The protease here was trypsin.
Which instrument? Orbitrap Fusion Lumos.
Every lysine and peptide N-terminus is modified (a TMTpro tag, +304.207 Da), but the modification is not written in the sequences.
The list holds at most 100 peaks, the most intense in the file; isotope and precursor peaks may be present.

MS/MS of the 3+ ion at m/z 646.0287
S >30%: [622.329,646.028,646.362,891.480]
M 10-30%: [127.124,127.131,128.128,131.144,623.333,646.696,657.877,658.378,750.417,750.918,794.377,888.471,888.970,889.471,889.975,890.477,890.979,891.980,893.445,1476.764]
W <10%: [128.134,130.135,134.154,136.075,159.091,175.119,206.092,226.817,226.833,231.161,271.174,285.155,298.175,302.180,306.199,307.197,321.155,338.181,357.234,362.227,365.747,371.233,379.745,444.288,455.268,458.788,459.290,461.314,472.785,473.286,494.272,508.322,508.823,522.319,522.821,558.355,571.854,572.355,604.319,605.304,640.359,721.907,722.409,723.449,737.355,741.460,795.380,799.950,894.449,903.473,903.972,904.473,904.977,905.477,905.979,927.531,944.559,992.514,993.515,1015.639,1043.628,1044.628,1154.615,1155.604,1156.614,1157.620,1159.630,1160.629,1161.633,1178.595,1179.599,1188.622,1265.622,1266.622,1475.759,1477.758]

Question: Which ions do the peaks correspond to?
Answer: 646.362: p+++ isotope, 646.028: p+++, 622.329: y5, 646.696: p+++ 2nd isotope, 657.877: b9++, 794.377: y7, 893.445: y8, 658.378: b9++ isotope, 131.144: tag reporter, 128.128: tag reporter, 127.131: tag reporter, 750.417: b11++, 1476.764: y13 isotope, 750.918: b11++ isotope, 127.124: tag reporter, 623.333: y5 isotope, 128.134: tag reporter, 522.319: b6++, 130.135: tag reporter, 134.154: tag reporter, 1475.759: y13, 894.449: y8 isotope, 175.119: y1, 321.155: y2-NH3, 741.460: b4-NH3, 795.380: y7 isotope, 992.514: y9, 472.785: b5++, 159.091: immonium W, 136.075: immonium Y, 571.854: b7++, 722.409: b10++ isotope, 522.821: b6++ isotope, 572.355: b7++ isotope, 605.304: y5-NH3, 993.515: y9 isotope, 494.272: y4, 473.286: b5++ isotope, 799.950: b12++, 1265.622: y11, 1266.622: y11 isotope, 737.355: y6, 1178.595: y10, 721.907: b10++, 1477.758: y13 2nd isotope, 927.531: b5-NH3, 379.745: b4++, 1043.628: b6, 1179.599: y10 isotope, 944.559: b5, 271.174: b2-NH3++, 338.181: y2, 1015.639: a6, 461.314: b1, 371.233: b4-NH3++, 231.161: b1++, 1044.628: b6 isotope, 298.175: internal-PLS, 285.155: internal-QGV

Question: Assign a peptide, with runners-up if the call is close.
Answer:
#1 RPLSWVVGDQGVYR (confident, 99%)

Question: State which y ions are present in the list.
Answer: y1, y2, y4, y5, y6, y7, y8, y9, y10, y11 and y13.

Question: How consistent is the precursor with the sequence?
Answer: Theoretical m/z = 646.0290, thus error = -0.4 ppm.

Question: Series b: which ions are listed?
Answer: b1, b4, b5, b6, b7, b9, b10, b11 and b12.

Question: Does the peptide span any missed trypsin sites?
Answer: There are none.